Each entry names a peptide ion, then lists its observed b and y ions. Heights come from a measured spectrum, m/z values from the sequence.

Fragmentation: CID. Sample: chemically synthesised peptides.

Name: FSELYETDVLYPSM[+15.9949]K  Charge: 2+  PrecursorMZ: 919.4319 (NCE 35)
1) (294.1482 0.016) (y2)
2) (364.1503 0.022) (b3)
3) (381.1802 0.032) (y3)
4) (427.2280 0.001) (y7++)
5) (477.2344 0.049) (b4)
6) (478.2330 1.000) (y4)
7) (484.7415 0.001) (y8++)
8) (535.2654 0.002) (y9++)
9) (640.2977 0.046) (b5)
10) (641.2963 0.683) (y5)
11) (737.8604 0.002) (y12++)
12) (754.3804 0.223) (y6)
13) (769.3403 0.050) (b6)
14) (802.3817 0.017) (y13++)
15) (845.8976 0.002) (y14++)
16) (853.4488 0.086) (y7)
17) (870.3880 0.037) (b7)
18) (968.4758 0.108) (y8)
19) (985.4149 0.058) (b8)
20) (1069.5234 0.158) (y9)
21) (1084.4833 0.152) (b9)
22) (1197.5674 0.468) (b10)
23) (1198.5660 0.430) (y10)
24) (1360.6307 0.774) (b11)
25) (1361.6294 0.562) (y11)
26) (1457.6835 0.014) (b12)
27) (1474.7134 0.028) (y12)
28) (1544.7156 0.005) (b13)
29) (1603.7560 0.002) (y13)
30) (1691.7510 0.010) (b14)

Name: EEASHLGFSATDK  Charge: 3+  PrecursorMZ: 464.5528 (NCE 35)
1) (147.1128 0.010) (y1)
2) (217.6159 0.037) (y4++)
3) (259.0925 0.013) (b2)
4) (261.1319 0.288) (y5++)
5) (262.1397 0.024) (y2)
6) (277.6139 0.003) (b5++)
7) (330.1296 0.004) (b3)
8) (334.6661 0.197) (y6++)
9) (363.1768 0.256) (y7++)
10) (363.1874 0.256) (y3)
11) (419.7189 0.078) (y8++)
12) (434.2245 0.271) (y4)
13) (436.2009 0.024) (b8++)
14) (479.7169 0.013) (b9++)
15) (488.2484 0.191) (y9++)
16) (515.2354 0.008) (b10++)
17) (521.2566 0.442) (y5)
18) (531.7643 0.597) (y10++)
19) (554.2205 0.013) (b5)
20) (567.2829 1.000) (y11++)
21) (623.2728 0.010) (b12++)
22) (631.8042 0.019) (y12++)
23) (668.3250 0.185) (y6)
24) (725.3464 0.048) (y7)

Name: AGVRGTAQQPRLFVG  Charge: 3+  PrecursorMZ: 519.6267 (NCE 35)
1) (175.1077 0.039) (y2)
2) (221.1321 0.001) (b5++)
3) (228.1343 0.001) (b3)
4) (296.1843 0.001) (y5++)
5) (307.1745 0.010) (b7++)
6) (322.1761 0.008) (y3)
7) (344.7107 0.053) (y6++)
8) (371.2037 0.073) (b8++)
9) (384.2354 0.004) (b4)
10) (408.7400 0.016) (y7++)
11) (435.2330 0.267) (b9++)
12) (435.2602 0.267) (y4)
13) (441.2568 0.006) (b5)
14) (472.7693 0.045) (y8++)
15) (508.2878 0.017) (y9++)
16) (542.3045 0.005) (b6)
17) (561.8100 0.010) (b11++)
18) (587.3224 0.007) (y11++)
19) (591.3613 0.004) (y5)
20) (613.3416 0.038) (b7)
21) (618.3520 0.077) (b12++)
22) (665.3729 0.002) (y12++)
23) (688.4141 0.201) (y6)
24) (691.8862 1.000) (b13++)
25) (714.9072 0.002) (y13++)
26) (741.4002 0.577) (b8)
27) (741.4204 0.577) (b14++)
28) (743.4178 0.012) (y14++)
29) (816.4727 0.059) (y7)
30) (869.4588 0.027) (b9)
31) (944.5312 0.001) (y8)
32) (1015.5684 0.001) (y9)

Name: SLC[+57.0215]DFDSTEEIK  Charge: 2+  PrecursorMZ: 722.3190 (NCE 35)
1) (260.1969 0.039) (y2)
2) (353.6845 0.002) (y6++)
3) (361.1540 0.052) (b3)
4) (389.2395 0.041) (y3)
5) (411.1980 0.002) (y7++)
6) (476.1810 0.071) (b4)
7) (518.2820 0.066) (y4)
8) (542.2457 0.001) (y9++)
9) (619.3297 0.060) (y5)
10) (622.2610 1.000) (y10++)
11) (678.8030 0.036) (y11++)
12) (706.3618 0.188) (y6)
13) (738.2763 0.075) (b6)
14) (821.3887 0.291) (y7)
15) (825.3083 0.021) (b7)
16) (926.3560 0.030) (b8)
17) (968.4571 0.188) (y8)
18) (1055.3986 0.036) (b9)
19) (1083.4840 0.351) (y9)
20) (1184.4412 0.069) (b10)
21) (1243.5148 0.227) (y10)
22) (1297.5253 0.113) (b11)

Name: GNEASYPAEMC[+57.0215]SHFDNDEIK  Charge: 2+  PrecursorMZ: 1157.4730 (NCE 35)
1) (372.1514 0.015) (b4)
2) (389.2395 0.027) (y3)
3) (459.1834 0.021) (b5)
4) (504.2664 0.016) (y4)
5) (618.3093 0.131) (y5)
6) (622.2467 0.031) (b6)
7) (698.2870 0.013) (y11++)
8) (719.2995 0.009) (b7)
9) (733.3363 0.088) (y6)
10) (790.3366 0.017) (b8)
11) (798.3268 0.028) (y13++)
12) (846.8533 0.503) (y14++)
13) (848.8220 0.008) (b15++)
14) (880.4047 0.170) (y7)
15) (905.8434 0.005) (b16++)
16) (919.3792 0.067) (b9)
17) (928.3849 0.342) (y15++)
18) (971.9009 0.228) (y16++)
19) (1007.4195 0.292) (y17++)
20) (1017.4636 0.094) (y8)
21) (1050.4197 0.054) (b10)
22) (1084.4202 0.038) (b19++)
23) (1104.4956 0.184) (y9)
24) (1128.9623 0.026) (y19++)
25) (1210.4503 0.024) (b11)
26) (1264.5262 0.177) (y10)
27) (1297.4824 0.016) (b12)
28) (1395.5668 0.264) (y11)
29) (1434.5413 0.139) (b13)
30) (1524.6094 0.101) (y12)
31) (1581.6097 0.071) (b14)
32) (1595.6465 0.069) (y13)
33) (1692.6992 1.000) (y14)
34) (1696.6366 0.132) (b15)
35) (1810.6796 0.029) (b16)
36) (1855.7626 0.044) (y15)
37) (1925.7065 0.102) (b17)
38) (1942.7946 0.035) (y16)

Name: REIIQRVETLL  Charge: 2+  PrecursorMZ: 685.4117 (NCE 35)
1) (245.1860 0.064) (y2)
2) (286.1510 0.149) (b2)
3) (320.6925 0.029) (b5++)
4) (346.2336 0.011) (y3)
5) (398.7430 0.453) (b6++)
6) (399.2350 0.453) (b3)
7) (448.2773 0.090) (b7++)
8) (475.2762 0.018) (y4)
9) (486.2979 0.020) (y8++)
10) (512.3191 1.000) (b4)
11) (512.7985 1.000) (b8++)
12) (563.3224 0.888) (b9++)
13) (574.3447 0.009) (y5)
14) (607.3611 0.060) (y10++)
15) (619.8644 0.977) (b10++)
16) (640.3777 0.337) (b5)
17) (730.4457 0.088) (y6)
18) (796.4788 0.052) (b6)
19) (858.5043 0.113) (y7)
20) (895.5472 0.012) (b7)
21) (971.5884 0.183) (y8)
22) (1024.5898 0.011) (b8)
23) (1084.6725 0.345) (y9)
24) (1125.6375 0.052) (b9)
25) (1213.7151 0.273) (y10)
26) (1238.7216 0.015) (b10)

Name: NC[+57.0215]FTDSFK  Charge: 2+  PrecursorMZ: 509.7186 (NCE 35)
1) (147.1128 0.008) (y1)
2) (275.0808 0.353) (b2)
3) (294.1812 0.037) (y2)
4) (299.1476 0.007) (y5++)
5) (381.2133 0.096) (y3)
6) (422.1493 0.085) (b3)
7) (452.6971 0.232) (y7++)
8) (496.2402 0.086) (y4)
9) (523.1970 0.011) (b4)
10) (597.2878 0.335) (y5)
11) (638.2239 0.047) (b5)
12) (725.2559 0.010) (b6)
13) (744.3563 1.000) (y6)
14) (872.3243 0.011) (b7)
15) (904.3869 0.022) (y7)

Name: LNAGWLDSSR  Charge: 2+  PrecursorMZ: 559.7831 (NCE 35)
1) (175.1190 0.026) (y1)
2) (228.1343 0.317) (b2)
3) (262.1510 0.031) (y2)
4) (289.1506 0.005) (y5++)
5) (299.1714 0.172) (b3)
6) (349.1830 0.168) (y3)
7) (356.1928 0.054) (b4)
8) (382.1903 0.020) (y6++)
9) (410.7010 0.014) (y7++)
10) (446.2196 0.059) (y8++)
11) (464.2100 0.469) (y4)
12) (503.2411 0.155) (y9++)
13) (542.2722 0.849) (b5)
14) (577.2940 1.000) (y5)
15) (655.3562 0.100) (b6)
16) (763.3734 0.349) (y6)
17) (770.3832 0.081) (b7)
18) (820.3948 0.619) (y7)
19) (857.4152 0.025) (b8)
20) (891.4319 0.865) (y8)
21) (944.4472 0.012) (b9)
22) (1005.4749 0.068) (y9)

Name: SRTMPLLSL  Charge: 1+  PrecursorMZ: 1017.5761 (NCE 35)
1) (332.2180 0.002) (y3)
2) (345.1881 0.028) (b3)
3) (445.3021 0.012) (y4)
4) (476.2286 0.080) (b4)
5) (542.3548 0.296) (y5)
6) (573.2814 0.033) (b5)
7) (673.3953 0.055) (y6)
8) (686.3654 0.141) (b6)
9) (774.4430 0.031) (y7)
10) (799.4495 0.190) (b7)
11) (886.4815 1.000) (b8)
12) (930.5441 0.037) (y8)

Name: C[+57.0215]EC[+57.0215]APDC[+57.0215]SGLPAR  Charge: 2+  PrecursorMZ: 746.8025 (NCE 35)
1) (246.1561 0.005) (y2)
2) (290.0805 0.065) (b2)
3) (343.2088 0.344) (y3)
4) (380.6922 0.001) (y7++)
5) (450.1112 0.175) (b3)
6) (456.2929 0.025) (y4)
7) (486.7320 0.021) (y9++)
8) (513.3143 0.059) (y5)
9) (521.1483 0.232) (b4)
10) (522.2505 0.025) (y10++)
11) (600.3464 0.058) (y6)
12) (602.2659 0.073) (y11++)
13) (618.2010 0.009) (b5)
14) (666.7872 0.007) (y12++)
15) (733.2280 0.033) (b6)
16) (760.3770 0.085) (y7)
17) (875.4040 0.029) (y8)
18) (893.2587 0.031) (b7)
19) (972.4567 1.000) (y9)
20) (980.2906 0.036) (b8)
21) (1037.3121 0.021) (b9)
22) (1043.4939 0.222) (y10)
23) (1150.3962 0.409) (b10)
24) (1203.5245 0.169) (y11)
25) (1247.4490 0.008) (b11)
26) (1318.4861 0.034) (b12)
27) (1332.5671 0.002) (y12)

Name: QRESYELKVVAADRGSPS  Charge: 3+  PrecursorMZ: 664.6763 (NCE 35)
1) (203.1026 0.082) (y2)
2) (251.1244 0.006) (b4++)
3) (252.1323 0.002) (y5++)
4) (285.1670 0.013) (b2)
5) (290.1347 0.006) (y3)
6) (309.6457 0.008) (y6++)
7) (345.1643 0.008) (y7++)
8) (347.1561 0.006) (y4)
9) (397.1774 0.022) (b6++)
10) (414.2096 0.024) (b3)
11) (430.2170 0.007) (y9++)
12) (453.7194 0.025) (b7++)
13) (479.7513 0.017) (y10++)
14) (501.2416 0.023) (b4)
15) (503.2572 0.081) (y5)
16) (517.7669 0.121) (b8++)
17) (543.7988 0.145) (y11++)
18) (567.3011 0.505) (b9++)
19) (600.3408 0.366) (y12++)
20) (616.8353 0.308) (b10++)
21) (618.2842 0.194) (y6)
22) (652.3539 0.230) (b11++)
23) (687.8724 0.072) (b12++)
24) (689.3213 0.376) (y7)
25) (745.3859 0.078) (b13++)
26) (746.3937 0.018) (y14++)
27) (760.3584 0.822) (y8)
28) (789.9097 0.142) (y15++)
29) (793.3475 0.370) (b6)
30) (823.4365 0.038) (b14++)
31) (851.9472 0.063) (b15++)
32) (854.4310 0.046) (y16++)
33) (859.4268 1.000) (y9)
34) (895.4632 0.730) (b16++)
35) (906.4316 0.509) (b7)
36) (932.4816 0.025) (y17++)
37) (943.9896 0.030) (b17++)
38) (958.4952 0.543) (y10)
39) (1034.5265 0.145) (b8)
40) (1086.5902 0.033) (y11)
41) (1133.5950 0.020) (b9)
42) (1199.6743 0.002) (y12)
43) (1232.6633 0.004) (b10)
44) (1489.7645 0.001) (b13)
45) (1491.7802 0.001) (y14)

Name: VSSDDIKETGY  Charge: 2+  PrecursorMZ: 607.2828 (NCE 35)
1) (182.0812 0.150) (y1)
2) (187.1077 0.150) (b2)
3) (239.1026 0.335) (y2)
4) (274.1397 0.007) (b3)
5) (299.1476 0.001) (y5++)
6) (340.1503 0.132) (y3)
7) (373.1900 0.001) (b7++)
8) (389.1667 0.130) (b4)
9) (413.2031 0.044) (y7++)
10) (437.7113 0.002) (b8++)
11) (469.1929 0.078) (y4)
12) (470.7166 0.021) (y8++)
13) (488.2351 0.036) (b9++)
14) (504.1936 0.232) (b5)
15) (514.2325 0.278) (y9++)
16) (516.7458 0.062) (b10++)
17) (557.7486 0.222) (y10++)
18) (597.2878 0.798) (y5)
19) (617.2777 0.171) (b6)
20) (710.3719 0.438) (y6)
21) (745.3727 0.079) (b7)
22) (825.3989 0.357) (y7)
23) (874.4153 0.210) (b8)
24) (940.4258 0.259) (y8)
25) (975.4630 0.521) (b9)
26) (1027.4579 1.000) (y9)
27) (1032.4844 0.378) (b10)
28) (1114.4899 0.249) (y10)